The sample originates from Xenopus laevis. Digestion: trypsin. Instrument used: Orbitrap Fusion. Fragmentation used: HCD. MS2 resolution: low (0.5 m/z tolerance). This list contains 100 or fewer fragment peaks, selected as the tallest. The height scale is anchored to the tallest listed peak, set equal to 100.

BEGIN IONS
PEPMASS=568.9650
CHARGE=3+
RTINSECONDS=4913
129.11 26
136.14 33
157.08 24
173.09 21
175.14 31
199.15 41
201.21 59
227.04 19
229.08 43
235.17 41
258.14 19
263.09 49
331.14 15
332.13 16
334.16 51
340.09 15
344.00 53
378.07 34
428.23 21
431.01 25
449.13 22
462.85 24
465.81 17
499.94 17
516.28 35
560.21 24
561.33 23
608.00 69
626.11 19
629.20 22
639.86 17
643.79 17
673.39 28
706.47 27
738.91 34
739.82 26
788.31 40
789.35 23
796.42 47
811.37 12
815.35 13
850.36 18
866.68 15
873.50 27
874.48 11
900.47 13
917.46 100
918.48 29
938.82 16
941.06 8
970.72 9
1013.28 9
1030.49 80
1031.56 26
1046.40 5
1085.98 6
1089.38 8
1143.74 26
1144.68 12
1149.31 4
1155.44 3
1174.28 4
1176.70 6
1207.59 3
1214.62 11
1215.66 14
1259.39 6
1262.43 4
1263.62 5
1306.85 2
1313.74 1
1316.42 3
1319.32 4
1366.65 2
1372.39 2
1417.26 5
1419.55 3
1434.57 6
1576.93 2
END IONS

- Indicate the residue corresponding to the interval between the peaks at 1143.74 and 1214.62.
  The interval measures 70.88 and matches alanine (A), residue mass 71.04.

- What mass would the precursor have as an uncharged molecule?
  It is 1703.873 Da, since (m/z − 1.00728) × 3 gives that value.

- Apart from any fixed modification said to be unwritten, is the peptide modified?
  No modification to report.

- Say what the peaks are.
  917.46 y7 or b8, 1030.49 y8, 608.00 y10^2+, 201.21 a2, 344.00 b3, 796.42 y13^2+, 229.08 b2, 788.31 y6 or b7, 738.91 y12^2+, 175.14 y1, 673.39 y5, 1031.56 y8 isotope, 1143.74 y9, 157.08 y1-H2O, 560.21 y4, 1144.68 y9 isotope, 1214.62 y10

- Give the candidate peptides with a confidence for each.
  LDDFALLEDLEKQR [0.99]